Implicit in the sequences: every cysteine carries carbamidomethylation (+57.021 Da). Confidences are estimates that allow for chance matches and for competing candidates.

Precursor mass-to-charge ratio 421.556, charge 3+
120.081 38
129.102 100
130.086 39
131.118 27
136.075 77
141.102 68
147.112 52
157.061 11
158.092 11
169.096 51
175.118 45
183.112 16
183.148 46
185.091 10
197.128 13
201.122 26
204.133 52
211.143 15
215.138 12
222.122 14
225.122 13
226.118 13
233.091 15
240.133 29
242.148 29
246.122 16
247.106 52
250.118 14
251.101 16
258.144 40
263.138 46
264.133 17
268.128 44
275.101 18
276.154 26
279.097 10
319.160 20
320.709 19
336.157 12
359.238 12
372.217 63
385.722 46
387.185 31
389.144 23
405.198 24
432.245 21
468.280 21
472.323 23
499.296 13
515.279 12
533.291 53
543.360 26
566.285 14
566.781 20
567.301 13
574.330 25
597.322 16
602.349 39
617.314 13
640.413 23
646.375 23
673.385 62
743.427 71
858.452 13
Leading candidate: IQYDPIKEEK
Assignment confidence: very strong, 99%
Calculated mass: 1261.6554 Da
Explained intensity: 39%
Bond coverage: 8 of 9
Taxon: Mus musculus
Observed mass: 1261.646 Da
Identified fragments: 129.102 y1-H2O; 130.086 y1-NH3; 136.075 immonium Y; 147.112 y1; 225.122 b2-NH3; 242.148 b2; 258.144 y2-H2O; 276.154 y2; 372.217 y6++; 387.185 y3-H2O; 405.198 y3; 468.280 PIKE internal; 515.279 y4-H2O; 533.291 y4; 566.285 y9-H2O++; 566.781 y9-NH3++; 597.322 PIKEE internal; 646.375 y5; 743.427 y6; 858.452 y7

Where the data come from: This one is from Mus musculus. Recorded for this sample: material: male germ cells; fraction: fraction 1. Protein digestion was performed with trypsin. Fragmentation was carried out by HCD, with Q Exactive HF as the instrument.